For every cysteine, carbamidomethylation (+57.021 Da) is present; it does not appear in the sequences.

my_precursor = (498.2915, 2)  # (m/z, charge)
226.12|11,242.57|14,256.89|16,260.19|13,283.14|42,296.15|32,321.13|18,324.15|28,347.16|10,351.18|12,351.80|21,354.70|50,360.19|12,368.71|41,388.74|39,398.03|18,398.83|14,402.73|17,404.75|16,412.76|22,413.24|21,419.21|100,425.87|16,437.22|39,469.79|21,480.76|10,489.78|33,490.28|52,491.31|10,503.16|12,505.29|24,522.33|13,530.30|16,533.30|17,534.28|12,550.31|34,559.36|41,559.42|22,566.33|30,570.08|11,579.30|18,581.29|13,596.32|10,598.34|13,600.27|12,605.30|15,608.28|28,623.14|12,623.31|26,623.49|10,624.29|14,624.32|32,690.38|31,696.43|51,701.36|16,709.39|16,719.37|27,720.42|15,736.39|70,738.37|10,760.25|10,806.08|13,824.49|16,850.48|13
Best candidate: GNKHWIIK
Probability correct: 0.99
Mods: none | Precursor error: -2.8 ppm | Explained intensity: 38% | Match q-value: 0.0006 | Precursor neutral mass: 994.568 Da | Residues the ladder does not order: I7-K8
Matched peaks:
mz,ion
260.19,y2
283.14,b3-17
360.19,b6-17(2+)
368.71,b6(2+)
412.76,y6(2+)
419.21,b4-18
437.22,b4
469.79,y7(2+)
489.78,p-17(2+)
559.36,y4
605.30,b5-18
623.31,b5
696.43,y5
719.37,b6-17
736.39,b6

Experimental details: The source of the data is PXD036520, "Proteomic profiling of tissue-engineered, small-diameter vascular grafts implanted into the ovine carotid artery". Species of origin: Ovis aries. The sample was digested using trypsin. The measurements were made on timsTOF Pro.